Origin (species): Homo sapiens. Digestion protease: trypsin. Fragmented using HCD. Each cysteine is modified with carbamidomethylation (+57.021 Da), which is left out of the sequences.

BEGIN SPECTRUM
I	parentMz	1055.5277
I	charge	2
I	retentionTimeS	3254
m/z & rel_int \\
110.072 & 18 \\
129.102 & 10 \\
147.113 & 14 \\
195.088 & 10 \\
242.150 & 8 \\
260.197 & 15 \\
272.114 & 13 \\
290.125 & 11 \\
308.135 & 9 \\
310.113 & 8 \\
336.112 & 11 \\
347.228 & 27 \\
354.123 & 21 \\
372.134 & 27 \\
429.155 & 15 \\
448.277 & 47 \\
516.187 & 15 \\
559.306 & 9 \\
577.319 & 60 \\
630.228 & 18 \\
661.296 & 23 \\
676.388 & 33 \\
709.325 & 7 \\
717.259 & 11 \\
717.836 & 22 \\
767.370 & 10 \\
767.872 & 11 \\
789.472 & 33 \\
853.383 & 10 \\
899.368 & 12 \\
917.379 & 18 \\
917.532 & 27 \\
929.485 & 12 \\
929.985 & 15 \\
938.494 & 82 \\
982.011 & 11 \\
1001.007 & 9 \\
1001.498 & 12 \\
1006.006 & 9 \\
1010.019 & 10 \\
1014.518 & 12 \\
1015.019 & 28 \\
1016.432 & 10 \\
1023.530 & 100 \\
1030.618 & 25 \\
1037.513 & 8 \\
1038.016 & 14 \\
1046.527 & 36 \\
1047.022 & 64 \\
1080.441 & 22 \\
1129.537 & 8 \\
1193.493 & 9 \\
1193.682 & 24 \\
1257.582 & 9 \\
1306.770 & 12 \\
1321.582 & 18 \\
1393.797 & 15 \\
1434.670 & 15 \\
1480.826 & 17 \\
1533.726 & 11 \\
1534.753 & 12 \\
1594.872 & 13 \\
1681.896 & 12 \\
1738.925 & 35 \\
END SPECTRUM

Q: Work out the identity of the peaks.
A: 147.113 = y1 | 260.197 = y2 | 347.228 = y3 | 448.277 = y4 | 577.319 = y5 | 676.388 = y6 | 789.472 = y7 | 917.532 = y8 | 1030.618 = y9 | 1193.682 = y10 | 1306.770 = y11 | 1393.797 = y12 | 1480.826 = y13 | 1594.872 = y14 | 1681.896 = y15 | 1738.925 = y16 | 938.494 = y17(2+) | 982.011 = y18(2+) | 372.134 = b3 | 429.155 = b4 | 516.187 = b5 | 630.228 = b6 | 717.259 = b7 | 917.379 = b9 | 1080.441 = b10 | 1321.582 = b12 | 661.296 = b12(2+) | 1434.670 = b13 | 717.836 = b13(2+) | 1533.726 = b14 | 767.370 = b14(2+) | 129.102 = y1-H2O | 559.306 = y5-H2O | 929.485 = y17-H2O(2+) | 929.985 = y17-NH3(2+) | 308.135 = b3-CH4SO | 354.123 = b3-H2O | 853.383 = b9-CH4SO | 899.368 = b9-H2O | 1257.582 = b12-CH4SO | 709.325 = b13-NH3(2+) | 1023.530 = precursor-CH4SO(2+) | 1046.527 = precursor-H2O(2+) | 1047.022 = precursor-NH3(2+) | 195.088 = internal HG | 242.150 = internal LQ | 110.072 = H immonium | 767.872 = b14(2+) isotope

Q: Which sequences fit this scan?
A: M[+15.9949]SHGSNSSLYLQLVETSLK (confident)

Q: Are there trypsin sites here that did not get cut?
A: Missed cleavages: none.

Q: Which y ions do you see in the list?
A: y1, y2, y3, y4, y5, y6, y7, y8, y9, y10, y11, y12, y13, y14, y15, y16, y17 and y18.